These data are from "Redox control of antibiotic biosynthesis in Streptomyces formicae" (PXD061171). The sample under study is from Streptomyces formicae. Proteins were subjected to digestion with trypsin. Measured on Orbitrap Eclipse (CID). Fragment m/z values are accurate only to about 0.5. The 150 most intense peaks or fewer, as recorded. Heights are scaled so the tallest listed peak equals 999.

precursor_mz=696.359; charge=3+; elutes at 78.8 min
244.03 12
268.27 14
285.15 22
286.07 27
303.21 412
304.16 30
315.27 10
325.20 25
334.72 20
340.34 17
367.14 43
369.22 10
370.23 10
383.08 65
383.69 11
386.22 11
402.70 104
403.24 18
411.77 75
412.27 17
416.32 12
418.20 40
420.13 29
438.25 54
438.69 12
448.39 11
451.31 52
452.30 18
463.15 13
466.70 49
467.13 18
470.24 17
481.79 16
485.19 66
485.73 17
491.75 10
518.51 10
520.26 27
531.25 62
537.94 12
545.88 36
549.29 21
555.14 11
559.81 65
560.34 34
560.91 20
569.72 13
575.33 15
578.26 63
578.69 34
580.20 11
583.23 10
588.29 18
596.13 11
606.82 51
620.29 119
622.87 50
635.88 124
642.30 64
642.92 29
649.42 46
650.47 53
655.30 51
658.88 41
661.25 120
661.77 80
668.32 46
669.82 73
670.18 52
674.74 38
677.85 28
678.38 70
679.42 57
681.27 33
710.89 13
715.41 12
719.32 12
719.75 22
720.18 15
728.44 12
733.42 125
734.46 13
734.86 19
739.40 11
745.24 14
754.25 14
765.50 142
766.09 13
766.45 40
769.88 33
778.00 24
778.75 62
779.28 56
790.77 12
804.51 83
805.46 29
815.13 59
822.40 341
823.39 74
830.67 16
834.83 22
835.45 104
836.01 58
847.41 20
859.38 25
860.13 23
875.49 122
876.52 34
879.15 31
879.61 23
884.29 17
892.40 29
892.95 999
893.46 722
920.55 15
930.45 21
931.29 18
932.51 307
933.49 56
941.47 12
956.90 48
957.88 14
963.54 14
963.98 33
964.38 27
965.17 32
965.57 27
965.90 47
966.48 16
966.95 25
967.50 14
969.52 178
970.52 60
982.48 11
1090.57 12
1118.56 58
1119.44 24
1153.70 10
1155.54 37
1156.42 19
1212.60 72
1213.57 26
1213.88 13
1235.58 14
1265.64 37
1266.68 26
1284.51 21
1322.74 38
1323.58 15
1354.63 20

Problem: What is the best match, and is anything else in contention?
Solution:
1) [TMTpro]-DEAIAAGWFGPHIDQR (confidence 0.99)

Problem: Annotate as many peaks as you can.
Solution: 285.15 y2-H2O, 303.21 y2, 402.70 b5²⁺ or y7-H2O²⁺, 418.20 y3, 549.29 b2, 559.81 b8²⁺, 578.26 y9²⁺, 606.82 y10²⁺, 620.29 b3, 642.30 y11²⁺, 661.77 b10²⁺, 668.32 y5, 677.85 y12²⁺, 733.42 b4, 734.46 b4 iso1, 765.50 y6, 804.51 b5, 822.40 y7, 823.39 y7 iso1, 835.45 b13²⁺, 875.49 b6, 876.52 b6 iso1, 892.95 b14²⁺, 932.51 b7, 933.49 b7 iso1, 969.52 y8, 970.52 y8 iso1, 1118.56 b8, 1119.44 b8 iso1, 1155.54 y9, 1156.42 y9 iso1, 1212.60 y10, 1213.57 y10 iso1, 1265.64 b9, 1266.68 b9 iso1, 1322.74 b10, 1323.58 b10 iso1

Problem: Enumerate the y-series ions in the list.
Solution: y2, y3, y5, y6, y7, y8, y9, y10, y11 and y12.

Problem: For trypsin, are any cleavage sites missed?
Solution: Missed cleavages: none.

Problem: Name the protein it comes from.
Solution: Alkaline phosphodiesterase I / Nucleotide pyrophosphatase (KY5_5980, A0A291QHG6), residues 330 to 345.

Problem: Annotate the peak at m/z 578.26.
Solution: m/z 578.26 corresponds to y9²⁺, i.e. the last 9 residues (WFGPHIDQR), charge 2+.